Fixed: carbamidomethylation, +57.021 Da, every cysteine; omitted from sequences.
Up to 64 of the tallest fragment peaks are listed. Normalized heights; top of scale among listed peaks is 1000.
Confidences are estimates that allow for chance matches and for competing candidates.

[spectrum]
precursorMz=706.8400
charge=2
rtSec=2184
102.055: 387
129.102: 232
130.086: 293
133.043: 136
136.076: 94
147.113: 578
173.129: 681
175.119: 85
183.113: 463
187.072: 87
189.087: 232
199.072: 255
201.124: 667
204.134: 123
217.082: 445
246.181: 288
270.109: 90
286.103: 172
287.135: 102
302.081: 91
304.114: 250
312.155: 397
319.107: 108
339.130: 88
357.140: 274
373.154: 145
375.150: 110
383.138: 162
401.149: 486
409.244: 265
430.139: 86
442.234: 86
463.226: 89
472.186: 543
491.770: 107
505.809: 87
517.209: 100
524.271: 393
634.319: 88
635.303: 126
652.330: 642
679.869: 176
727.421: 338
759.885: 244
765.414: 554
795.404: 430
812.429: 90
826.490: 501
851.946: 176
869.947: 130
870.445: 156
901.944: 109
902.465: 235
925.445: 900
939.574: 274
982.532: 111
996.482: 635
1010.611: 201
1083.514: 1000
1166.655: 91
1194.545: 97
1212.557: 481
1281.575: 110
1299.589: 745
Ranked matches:
1. ISESACIQDYVK	0.99
Formula: C60H97N15O22S
Intensity explained: 67%
Bonds covered: 11 of 11
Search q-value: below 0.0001
Source protein: Glutathione S-transferase (H16_A1648, Q0KB41)
Residues: 175-186
Species: Cupriavidus necator
Measured neutral mass: 1411.665 Da
Fragment annotation:
147.11,y1 +K
246.18,y2 +V
409.24,y3 +Y
524.27,y4 +D
652.33,y5 +Q
765.41,y6 +I
925.45,y7 +C
463.23,y7^2+
996.48,y8 +A
1083.51,y9 +S
1212.56,y10 +E
1299.59,y11 +S
201.12,b2 +IS
129.10,y1-18
130.09,y1-17
634.32,y5-18
635.30,y5-17
1194.55,y10-18
1281.58,y11-18
183.11,b2-18
312.16,b3-18
173.13,a2
189.09,int SE-28
199.07,int SE-18
217.08,int SE
286.10,int SES-18
304.11,int SES
319.11,int SAC
375.15,int SESA
517.21,int CIQD
102.06,E immonium
133.04,C(cam) immonium
136.08,Y immonium

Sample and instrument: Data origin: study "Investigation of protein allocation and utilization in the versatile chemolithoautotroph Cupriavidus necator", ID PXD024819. Source species: Cupriavidus necator H16. Sample details: strain: H16 (DSM 428); genome: GCA_000009285.2; material: whole cells; setting: chemostat steady state; medium: minimal medium, ammonium limitation (fructose carbon source); dilution rate: 0.25 per hour. Cleavage enzyme: trypsin. MS/MS on Q Exactive HF, fragmentation by HCD.